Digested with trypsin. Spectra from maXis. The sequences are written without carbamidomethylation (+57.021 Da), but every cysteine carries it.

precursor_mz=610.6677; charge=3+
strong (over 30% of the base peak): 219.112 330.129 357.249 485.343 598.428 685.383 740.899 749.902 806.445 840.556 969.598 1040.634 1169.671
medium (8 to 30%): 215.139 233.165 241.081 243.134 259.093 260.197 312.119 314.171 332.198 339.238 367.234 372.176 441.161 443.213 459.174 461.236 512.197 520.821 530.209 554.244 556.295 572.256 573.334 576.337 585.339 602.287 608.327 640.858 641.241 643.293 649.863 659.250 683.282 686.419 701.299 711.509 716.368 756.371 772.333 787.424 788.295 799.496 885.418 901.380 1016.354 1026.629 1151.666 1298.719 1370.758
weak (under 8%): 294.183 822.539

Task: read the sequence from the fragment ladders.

The neutral mass is 1828.981 Da for the 3+ precursor at m/z 610.6677.

y ladder (C-terminus first), start = water + proton (19.018):
y2 260.197: +241.179 = a gap that could be K + L/I
y3 357.249: +97.052 = P
y4 485.343: +128.094 = K
y5 598.428: +113.085 = L/I
y6 711.509: +113.081 = L/I
y7 840.556: +129.047 = E
y8 969.598: +129.042 = E
y9 1040.634: +71.036 = A
y10 1169.671: +129.037 = E
y11 1298.719: +129.048 = E
Last y ion to MH+: 531.27 = a gap of unknown composition

The b ions, taken from the N-terminus, build up from a proton (1.007):
b2 219.112: +218.105 = a gap that could be A + F
b3 332.198: +113.086 = L/I
b4 461.236: +129.038 = E

The complement of y 1298.719 lies 71.04 from b 461.236: A

The steps fix (218.105 Da)LEAEEAEELLKP(241.179 Da), where a mass stands for residues that they leave open. L is written for L/I.

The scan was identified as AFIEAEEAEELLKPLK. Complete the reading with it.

218.105: AF, 218.106 by calculation
241.179: LK, 241.179 by calculation
Calculated mass 1828.982 Da; observed 1828.981 Da.

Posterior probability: 99%
Fragment matches: 260.197 -> y2, 357.249 -> y3, 485.343 -> y4, 598.428 -> y5, 711.509 -> y6, 840.556 -> y7, 969.598 -> y8, 1040.634 -> y9, 520.821 -> y9++, 1169.671 -> y10, 585.339 -> y10++, 1298.719 -> y11, 649.863 -> y11++, 685.383 -> y12++, 749.902 -> y13++, 806.445 -> y14++, 219.112 -> b2, 332.198 -> b3, 461.236 -> b4, 339.238 -> y3-H2O, 822.539 -> y7-H2O, 1151.666 -> y10-H2O, 576.337 -> y10-H2O++, 640.858 -> y11-H2O++, 740.899 -> y13-H2O++, 215.139 -> internal-IE-CO, 241.081 -> internal-EE-H2O, 243.134 -> internal-IE, 259.093 -> internal-EE, 312.119 -> internal-EAE-H2O, 314.171 -> internal-IEA, 330.129 -> internal-EAE, 372.176 -> internal-EEL, 443.213 -> internal-IEAE, 459.174 -> internal-EAEE